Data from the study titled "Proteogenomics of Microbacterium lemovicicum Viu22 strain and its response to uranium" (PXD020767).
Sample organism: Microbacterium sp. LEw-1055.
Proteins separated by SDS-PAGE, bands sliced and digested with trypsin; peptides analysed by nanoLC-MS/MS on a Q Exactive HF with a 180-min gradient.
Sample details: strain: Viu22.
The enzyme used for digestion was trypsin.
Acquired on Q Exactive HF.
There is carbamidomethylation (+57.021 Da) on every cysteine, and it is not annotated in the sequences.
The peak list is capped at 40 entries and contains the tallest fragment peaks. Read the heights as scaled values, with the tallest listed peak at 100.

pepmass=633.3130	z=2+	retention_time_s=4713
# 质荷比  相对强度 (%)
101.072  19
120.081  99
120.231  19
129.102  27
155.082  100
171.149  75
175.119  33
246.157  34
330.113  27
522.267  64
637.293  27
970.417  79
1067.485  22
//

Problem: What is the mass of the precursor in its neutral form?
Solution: Neutral mass = 2 × (m/z − 1.00728) = 1264.611 Da.

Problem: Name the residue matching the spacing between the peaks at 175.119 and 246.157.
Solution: They sit 71.038 apart, and that matches alanine (A) (residue mass 71.037).

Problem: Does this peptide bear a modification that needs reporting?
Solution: No modification to report.

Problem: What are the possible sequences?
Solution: VVPGFEDFEAR
Estimated confidence: confident

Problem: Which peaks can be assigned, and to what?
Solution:
  175.119 y1+
  246.157 y2+
  522.267 y4+
  637.293 y5+
  970.417 y8+
  1067.485 y9+
  171.149 a2+
  155.082 int PG
  120.081 immonium F

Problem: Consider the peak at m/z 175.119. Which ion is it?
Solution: The peak at m/z 175.119 comes from y1+, that is, the last residue (R), charge 1+.

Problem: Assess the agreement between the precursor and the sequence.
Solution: Calculated m/z 633.3117 implies an error of +2.1 ppm.

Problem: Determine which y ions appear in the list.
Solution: y1, y2, y4, y5, y8 and y9.

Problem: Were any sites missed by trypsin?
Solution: No missed cleavages.